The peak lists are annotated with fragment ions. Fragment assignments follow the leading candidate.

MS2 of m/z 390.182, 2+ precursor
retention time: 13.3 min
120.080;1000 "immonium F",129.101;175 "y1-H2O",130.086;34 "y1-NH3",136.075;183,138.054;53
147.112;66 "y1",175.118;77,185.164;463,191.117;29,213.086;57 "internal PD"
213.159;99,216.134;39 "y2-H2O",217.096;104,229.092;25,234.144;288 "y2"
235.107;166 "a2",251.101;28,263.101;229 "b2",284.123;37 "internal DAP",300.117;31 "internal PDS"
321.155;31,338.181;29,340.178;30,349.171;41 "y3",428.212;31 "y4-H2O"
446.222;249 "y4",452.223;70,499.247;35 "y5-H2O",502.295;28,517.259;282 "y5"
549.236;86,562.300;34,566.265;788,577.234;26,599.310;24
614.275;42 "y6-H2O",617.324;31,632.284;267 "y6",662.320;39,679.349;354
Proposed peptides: {"FDAPDSK": "99%"}
Modified residues: none | Monoisotopic mass: 778.3497 Da | Explained intensity: 54% | Bond coverage: 6 of 6 | From protein: Probable cyclin-dependent kinase 9 (cdk-9, Q9TVL3) | Precursor neutral mass: 778.349 Da | Order taken from the database: none

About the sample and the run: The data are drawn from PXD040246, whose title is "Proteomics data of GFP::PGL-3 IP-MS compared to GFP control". In terms of species, the sample is from Caenorhabditis elegans. Experimental condition: material: embryos; treatment: heat stress (26 °C); extract: GFP-Trap immunoprecipitation. Enzymatic digestion was performed using trypsin. Instrument: Orbitrap Exploris 480 (fragmentation by HCD).